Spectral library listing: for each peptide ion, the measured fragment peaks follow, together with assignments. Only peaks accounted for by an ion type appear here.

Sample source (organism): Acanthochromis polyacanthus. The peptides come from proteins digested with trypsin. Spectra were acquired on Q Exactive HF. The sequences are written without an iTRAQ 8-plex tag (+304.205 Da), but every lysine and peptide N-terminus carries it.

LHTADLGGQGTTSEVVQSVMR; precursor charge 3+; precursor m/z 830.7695
101.07 31 Imm-Q
110.07 78 Imm-H
175.12 73 y1
186.09 16 int. GQ
243.11 14 int. GGQ
305.21 46 whole tag
306.16 17 y2
405.23 14 y3
418.29 100 b1
421.74 67 b5++
492.26 42 y4
506.79 14 b7++
527.36 13 a2
535.30 12 b8++
555.35 37 b2
599.33 17 b9++
620.32 53 y5
656.40 13 b3
669.35 12 b11-H2O++
719.39 95 y6
727.44 17 b4
818.46 61 y7
842.47 67 b5
947.50 43 y8
955.55 30 b6
1012.56 18 b7
1034.53 74 y9
1069.59 30 b8
1135.58 72 y10
1236.63 17 y11
1293.65 42 y12
Estimated confidence: 99%